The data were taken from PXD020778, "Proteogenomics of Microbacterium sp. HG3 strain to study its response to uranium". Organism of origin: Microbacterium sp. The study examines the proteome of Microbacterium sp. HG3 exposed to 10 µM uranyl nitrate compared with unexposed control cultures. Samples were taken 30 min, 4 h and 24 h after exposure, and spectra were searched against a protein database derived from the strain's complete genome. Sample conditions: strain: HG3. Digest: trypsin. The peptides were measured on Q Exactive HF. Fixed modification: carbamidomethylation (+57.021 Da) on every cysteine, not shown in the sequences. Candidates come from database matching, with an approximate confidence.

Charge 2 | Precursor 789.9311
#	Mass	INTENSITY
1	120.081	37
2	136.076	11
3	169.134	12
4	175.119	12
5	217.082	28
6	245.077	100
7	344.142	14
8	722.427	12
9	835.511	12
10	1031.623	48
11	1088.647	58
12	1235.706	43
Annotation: 120.08 F immonium | 175.12 y1 | 217.08 a2 | 245.08 b2 | 344.14 b3 | 722.43 y6 | 835.51 y7 | 1031.62 y9 | 1088.65 y10 | 1235.71 y11
Ranked matches:
1. DEVFGPVLSVLTFR (confidence 99%)
PTMs: none
Chemical formula: C74H115N17O21
Precursor error: +1.5 ppm
Matched intensity: 94%
Backbone bonds with an ion: 7 of 13
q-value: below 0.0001
Source protein: Aldehyde dehydrogenase family protein (NMQ05_07535, A0ACD4BA85)
Residues: 387-400
Measured neutral mass: 1577.848 Da
Order not fixed by the main ion series: D1-E2, P6-V7, S9-F13